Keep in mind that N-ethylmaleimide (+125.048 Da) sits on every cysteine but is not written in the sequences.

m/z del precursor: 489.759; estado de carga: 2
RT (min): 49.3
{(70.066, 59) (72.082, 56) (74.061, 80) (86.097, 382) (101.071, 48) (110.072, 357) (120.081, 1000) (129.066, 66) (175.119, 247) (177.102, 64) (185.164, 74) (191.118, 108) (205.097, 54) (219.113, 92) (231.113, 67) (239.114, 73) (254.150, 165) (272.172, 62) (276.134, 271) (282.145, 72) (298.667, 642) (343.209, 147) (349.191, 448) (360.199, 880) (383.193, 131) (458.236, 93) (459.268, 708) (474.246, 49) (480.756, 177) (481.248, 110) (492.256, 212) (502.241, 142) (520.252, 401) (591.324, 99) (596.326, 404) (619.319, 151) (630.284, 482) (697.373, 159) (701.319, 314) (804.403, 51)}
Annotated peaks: 175.119 (y1 +R); 360.199 (y3 +GQ); 459.268 (y4 +V); 596.326 (y5 +H); 298.667 (y5++); 697.373 (y6 +T); 349.191 (y6++); 282.145 (b3 +(pyro)-QGI); 383.193 (b4 +T); 520.252 (b5 +H); 619.319 (b6 +V); 804.403 (b8 +GQ); 502.241 (b5-H2O); 254.150 (a3); 492.256 (a5); 591.324 (a6); 480.756 (p-H2O++); 481.248 (p-NH3++); 239.114 (int TH); 72.082 (imm V); 74.061 (imm T); 86.097 (imm L/I); 101.071 (imm Q); 110.072 (imm H)
Top hit: (pyro)-QGITHVGQR
P(correct): 99%
Calculated mass: 977.5043 Da
Cleavages seen: 5 of 8
Protein's organism: Drosophila melanogaster
Order not fixed by the main ion series: Q1-I3, G7-Q8

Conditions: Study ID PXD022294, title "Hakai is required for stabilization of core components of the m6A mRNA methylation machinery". This one is from Drosophila melanogaster. Conditions of this sample: strain: S2R+; material: cells; genotype: control knockdown (lacZ dsRNA). enzyme=trypsin. Note that the data were acquired on Q Exactive Plus with HCD fragmentation.